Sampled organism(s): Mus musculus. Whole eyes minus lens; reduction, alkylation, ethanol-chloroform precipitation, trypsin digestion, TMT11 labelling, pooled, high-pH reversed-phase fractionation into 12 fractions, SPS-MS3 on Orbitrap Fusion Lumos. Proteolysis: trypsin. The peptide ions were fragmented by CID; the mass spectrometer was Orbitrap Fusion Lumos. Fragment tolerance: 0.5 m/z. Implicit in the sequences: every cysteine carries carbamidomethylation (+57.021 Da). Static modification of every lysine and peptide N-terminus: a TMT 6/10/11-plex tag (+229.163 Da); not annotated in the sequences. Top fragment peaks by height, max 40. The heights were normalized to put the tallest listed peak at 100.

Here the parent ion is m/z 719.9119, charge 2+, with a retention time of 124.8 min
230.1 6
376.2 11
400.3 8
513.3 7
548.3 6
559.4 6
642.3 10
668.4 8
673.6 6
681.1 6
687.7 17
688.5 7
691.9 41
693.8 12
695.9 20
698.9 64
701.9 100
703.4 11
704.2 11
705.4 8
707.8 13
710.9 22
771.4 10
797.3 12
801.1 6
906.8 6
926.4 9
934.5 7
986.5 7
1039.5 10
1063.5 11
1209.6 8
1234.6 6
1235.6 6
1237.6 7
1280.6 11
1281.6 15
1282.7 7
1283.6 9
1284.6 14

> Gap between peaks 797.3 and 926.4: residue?
The peaks are 129.1 apart, matching glutamate (E) with residue mass 129.0.

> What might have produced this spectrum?
- GILEEYEK, confident, 99%

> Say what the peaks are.
376.2 is y1, 668.4 is y3, 797.3 is y4, 926.4 is y5, 1039.5 is y6, 400.3 is b2, 513.3 is b3, 642.3 is b4, 771.4 is b5, 934.5 is b6, 1063.5 is b7, 710.9 is prec-H2O 2+

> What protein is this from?
Regulator of G-protein signaling 9 (Rgs9, O54828), residues 134 to 141.

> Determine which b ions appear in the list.
b2, b3, b4, b5, b6 and b7.

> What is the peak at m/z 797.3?
The signal at m/z 797.3 is annotated y4: the last 4 residues (EYEK), charge 1+.